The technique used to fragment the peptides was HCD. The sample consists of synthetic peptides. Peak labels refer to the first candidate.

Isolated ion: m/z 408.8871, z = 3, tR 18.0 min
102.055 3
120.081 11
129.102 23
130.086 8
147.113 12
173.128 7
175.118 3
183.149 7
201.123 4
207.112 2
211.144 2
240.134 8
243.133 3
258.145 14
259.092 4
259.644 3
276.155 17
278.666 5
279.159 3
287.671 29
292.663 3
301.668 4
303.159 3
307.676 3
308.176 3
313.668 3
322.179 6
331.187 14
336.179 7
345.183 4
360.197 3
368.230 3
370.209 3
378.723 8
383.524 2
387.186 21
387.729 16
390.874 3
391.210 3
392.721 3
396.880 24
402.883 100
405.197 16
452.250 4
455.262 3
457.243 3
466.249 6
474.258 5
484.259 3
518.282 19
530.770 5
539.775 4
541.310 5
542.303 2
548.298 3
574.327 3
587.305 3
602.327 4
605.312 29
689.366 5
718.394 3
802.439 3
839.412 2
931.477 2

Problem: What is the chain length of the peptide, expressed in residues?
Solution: Residue count: 10.

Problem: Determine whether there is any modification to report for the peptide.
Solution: No, none to report.

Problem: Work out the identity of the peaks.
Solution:
y1 +K 147.113
y2 +E 276.155
y3 +E 405.197
y4 +L 518.282
y4 2+ 259.644
y5 +S 605.312
y5 2+ 303.159
y7 +SF 839.412
y8 2+ +K 484.259
y9 2+ +K 548.298
b2 +EK 258.145
b9 2+ 539.775
y1-H2O 129.102
y1-NH3 130.086
y3-H2O 387.186
y5-H2O 587.305
b2-H2O 240.134
b3-H2O 368.230
b4-H2O 455.262
b5-H2O 602.327
b5-H2O 2+ 301.668
b6-H2O 689.366
b6-H2O 2+ 345.183
b7-H2O 802.439
b8-H2O 931.477
b8-H2O 2+ 466.249
b9-H2O 2+ 530.770
a1 102.055
precursor-H2O 3+ 402.883
int(SL-CO) 173.128
int(SL) 201.123
int(LE) 243.133
int(EE) 259.092
immonium F 120.081

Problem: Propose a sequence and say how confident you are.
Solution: EKKSFSLEEK
Assignment confidence: firm, 99%